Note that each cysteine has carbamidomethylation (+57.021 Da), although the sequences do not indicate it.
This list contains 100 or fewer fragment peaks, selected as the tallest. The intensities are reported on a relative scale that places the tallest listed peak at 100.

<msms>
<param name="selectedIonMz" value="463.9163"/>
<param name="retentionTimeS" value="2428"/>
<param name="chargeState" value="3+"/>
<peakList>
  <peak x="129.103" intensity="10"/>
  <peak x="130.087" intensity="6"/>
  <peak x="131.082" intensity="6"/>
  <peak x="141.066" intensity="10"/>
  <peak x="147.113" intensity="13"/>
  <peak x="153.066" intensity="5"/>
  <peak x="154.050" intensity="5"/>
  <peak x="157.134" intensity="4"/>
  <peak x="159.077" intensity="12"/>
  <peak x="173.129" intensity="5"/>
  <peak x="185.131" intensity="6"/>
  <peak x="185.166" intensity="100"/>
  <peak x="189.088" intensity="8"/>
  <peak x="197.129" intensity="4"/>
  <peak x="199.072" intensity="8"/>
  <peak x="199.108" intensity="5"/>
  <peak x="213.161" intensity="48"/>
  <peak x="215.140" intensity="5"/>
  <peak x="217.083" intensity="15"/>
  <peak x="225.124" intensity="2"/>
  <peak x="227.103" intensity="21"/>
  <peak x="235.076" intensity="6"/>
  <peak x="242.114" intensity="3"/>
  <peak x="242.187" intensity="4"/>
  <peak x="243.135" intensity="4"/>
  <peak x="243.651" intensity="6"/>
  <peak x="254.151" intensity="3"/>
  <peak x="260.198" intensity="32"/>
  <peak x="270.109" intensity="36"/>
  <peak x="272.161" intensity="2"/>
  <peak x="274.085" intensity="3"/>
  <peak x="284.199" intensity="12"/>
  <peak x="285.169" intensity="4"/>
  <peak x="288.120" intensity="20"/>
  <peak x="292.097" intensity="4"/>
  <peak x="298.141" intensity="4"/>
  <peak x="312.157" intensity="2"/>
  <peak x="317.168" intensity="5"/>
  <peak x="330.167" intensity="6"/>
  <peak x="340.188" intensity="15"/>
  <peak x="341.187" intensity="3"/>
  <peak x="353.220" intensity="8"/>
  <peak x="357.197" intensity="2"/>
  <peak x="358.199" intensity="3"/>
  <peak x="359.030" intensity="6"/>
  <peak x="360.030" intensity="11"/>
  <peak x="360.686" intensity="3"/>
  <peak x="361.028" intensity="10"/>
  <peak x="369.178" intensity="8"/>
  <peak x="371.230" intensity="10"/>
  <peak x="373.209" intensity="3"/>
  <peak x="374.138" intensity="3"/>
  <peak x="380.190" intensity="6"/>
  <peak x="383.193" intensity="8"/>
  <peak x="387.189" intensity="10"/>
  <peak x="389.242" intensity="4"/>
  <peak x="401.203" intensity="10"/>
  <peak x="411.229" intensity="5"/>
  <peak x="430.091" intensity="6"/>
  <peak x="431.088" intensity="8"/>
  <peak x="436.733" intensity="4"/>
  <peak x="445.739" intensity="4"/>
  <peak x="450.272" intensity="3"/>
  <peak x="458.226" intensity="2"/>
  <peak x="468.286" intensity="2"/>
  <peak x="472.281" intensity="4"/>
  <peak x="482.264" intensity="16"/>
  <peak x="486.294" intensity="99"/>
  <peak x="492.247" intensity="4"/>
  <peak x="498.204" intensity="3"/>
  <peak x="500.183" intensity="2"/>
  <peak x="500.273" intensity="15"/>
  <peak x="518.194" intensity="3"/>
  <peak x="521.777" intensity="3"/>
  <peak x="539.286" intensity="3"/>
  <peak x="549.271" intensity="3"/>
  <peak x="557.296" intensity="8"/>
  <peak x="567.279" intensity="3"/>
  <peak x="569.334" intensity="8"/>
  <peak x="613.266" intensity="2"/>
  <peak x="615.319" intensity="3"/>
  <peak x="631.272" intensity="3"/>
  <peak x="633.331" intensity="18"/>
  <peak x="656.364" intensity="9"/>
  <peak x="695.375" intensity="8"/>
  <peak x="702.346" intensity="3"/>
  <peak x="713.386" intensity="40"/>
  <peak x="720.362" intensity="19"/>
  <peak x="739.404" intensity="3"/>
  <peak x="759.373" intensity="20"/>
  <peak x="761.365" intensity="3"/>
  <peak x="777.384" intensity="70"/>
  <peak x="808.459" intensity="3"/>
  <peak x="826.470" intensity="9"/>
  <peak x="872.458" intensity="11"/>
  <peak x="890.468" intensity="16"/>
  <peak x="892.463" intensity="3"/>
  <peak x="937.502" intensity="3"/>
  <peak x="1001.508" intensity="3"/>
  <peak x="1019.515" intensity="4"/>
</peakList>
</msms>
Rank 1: VIASELGSM[Oxidation]PELK
Confidence in the match: high
Not ruled out: nothing close
Modified residues: oxidation on M9; Formula: C60H104N14O21S; Bonds covered: 11 of 12; Precursor neutral mass: 1388.727 Da
Explained peaks: 129.10 [y1-H2O], 130.09 [y1-NH3], 131.08 [AS-CO internal], 141.07 [AS-H2O internal], 147.11 [y1], 157.13 [IA-CO internal], 159.08 [AS internal], 185.13 [IA internal], 185.17 [a2], 189.09 [SE-CO internal], 199.07 [SE-H2O internal], 199.11 [PE-CO internal], 213.16 [b2], 215.14 [EL-CO internal], 217.08 [SE internal], 225.12 [EL-H2O internal], 227.10 [PE internal], 235.08 [SM[Oxidation] internal], 242.19 [y2-H2O], 243.14 [EL internal], 243.65 [y4++], 254.15 [IAS-H2O internal], 260.20 [y2], 270.11 [ASE-H2O internal], 272.16 [IAS internal], 274.09 [GSM[Oxidation]-H2O internal], 284.20 [b3], 285.17 [y5-CH4SO++], 288.12 [ASE internal], 292.10 [GSM[Oxidation] internal], 312.16 [SEL-H2O internal], 317.17 [y5++], 330.17 [SEL internal], 340.19 [PEL internal], 353.22 [b4-H2O], 360.69 [y6++], 371.23 [b4], 374.14 [M[Oxidation]PE internal], 380.19 [y7-H2O++], 387.19 [SELG internal], 389.24 [y3], 401.20 [IASE internal], 436.73 [y8-H2O++], 445.74 [y8++], 468.29 [y4-H2O], 472.28 [a5], 482.26 [b5-H2O], 486.29 [y4], 500.27 [b5], 569.33 [y5-CH4SO], 615.32 [y5-H2O], 633.33 [y5], 656.36 [y6-CH4SO], 695.38 [precursor++], 702.35 [y6-H2O], 713.39 [y7-CH4SO], 720.36 [y6], 739.40 [b8-H2O], 759.37 [y7-H2O], 777.38 [y7], 826.47 [y8-CH4SO], 872.46 [y8-H2O], 890.47 [y8], 937.50 [b10-CH4SO], 1001.51 [b10], 1019.52 [y9]

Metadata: The biological source of the sample is Homo sapiens. Digestion: trypsin. Fragmentation was done with HCD.